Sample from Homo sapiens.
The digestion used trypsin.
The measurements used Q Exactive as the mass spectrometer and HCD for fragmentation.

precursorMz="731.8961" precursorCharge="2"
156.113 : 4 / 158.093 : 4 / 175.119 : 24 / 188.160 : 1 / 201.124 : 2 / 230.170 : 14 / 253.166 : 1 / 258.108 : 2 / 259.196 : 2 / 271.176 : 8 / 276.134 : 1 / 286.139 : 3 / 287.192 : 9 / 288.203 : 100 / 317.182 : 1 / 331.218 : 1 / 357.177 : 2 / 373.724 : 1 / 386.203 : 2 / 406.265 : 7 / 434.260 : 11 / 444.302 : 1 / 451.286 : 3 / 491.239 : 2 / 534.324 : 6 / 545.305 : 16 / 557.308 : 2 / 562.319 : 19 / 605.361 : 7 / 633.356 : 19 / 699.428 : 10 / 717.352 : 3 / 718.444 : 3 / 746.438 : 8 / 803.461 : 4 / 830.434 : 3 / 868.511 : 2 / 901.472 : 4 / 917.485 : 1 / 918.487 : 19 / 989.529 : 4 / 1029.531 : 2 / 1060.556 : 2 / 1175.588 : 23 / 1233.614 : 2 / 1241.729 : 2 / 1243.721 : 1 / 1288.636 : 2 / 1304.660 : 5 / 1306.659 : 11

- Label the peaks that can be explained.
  [(175.119, "y1+"), (288.203, "y2+"), (545.305, "y5+"), (717.352, "y7+"), (830.434, "y8+"), (901.472, "y9+"), (1029.531, "y10+"), (287.192, "b1+"), (434.260, "b2+"), (562.319, "b3+"), (633.356, "b4+"), (746.438, "b5+"), (803.461, "b6+"), (918.487, "b7+"), (989.529, "b8+"), (1060.556, "b9+"), (1175.588, "b10+"), (158.093, "y1-NH3+"), (271.176, "y2-NH3+"), (386.203, "y3-NH3+"), (259.196, "a1+"), (406.265, "a2+"), (534.324, "a3+"), (605.361, "a4+"), (718.444, "a5+"), (258.108, "int DAA"), (276.134, "int FQ"), (286.139, "int LGD"), (357.177, "int ALGD"), (230.170, "intact tag")]

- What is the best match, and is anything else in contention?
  {"[TMT6plex]-GFQALGDAADIR": 0.99}

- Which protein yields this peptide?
  Metalloproteinase inhibitor 1 (TIMP1, P01033), residues 71 to 82.

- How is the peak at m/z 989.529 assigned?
  Ion: b8+. m/z: 989.529. Corresponds to the first 8 residues (GFQALGDA), charge 1+.